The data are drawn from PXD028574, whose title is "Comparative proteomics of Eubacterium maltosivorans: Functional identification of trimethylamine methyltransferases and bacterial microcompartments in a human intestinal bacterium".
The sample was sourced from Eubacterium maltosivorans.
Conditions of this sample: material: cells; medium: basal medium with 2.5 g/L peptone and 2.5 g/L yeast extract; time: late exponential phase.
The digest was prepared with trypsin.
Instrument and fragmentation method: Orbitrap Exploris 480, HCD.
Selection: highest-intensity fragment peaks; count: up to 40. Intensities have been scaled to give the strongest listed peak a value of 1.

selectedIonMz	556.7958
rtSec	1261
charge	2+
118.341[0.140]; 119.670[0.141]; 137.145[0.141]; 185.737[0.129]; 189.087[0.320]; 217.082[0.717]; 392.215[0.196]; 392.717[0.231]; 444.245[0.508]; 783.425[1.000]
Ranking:
1) SELPELPEAK (prob. 90%)
Elemental formula: C49H81N11O18
Calculated mass: 1111.5761 Da
Precursor mass error: +0.8 ppm
Explained intensity: 78%
Bonds covered: 3 of 9
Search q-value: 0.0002
Precursor neutral mass: 1111.577 Da
Fragment matches:
783.425	y7
217.082	b2
444.245	y4
189.087	a2
392.215	y7(2+)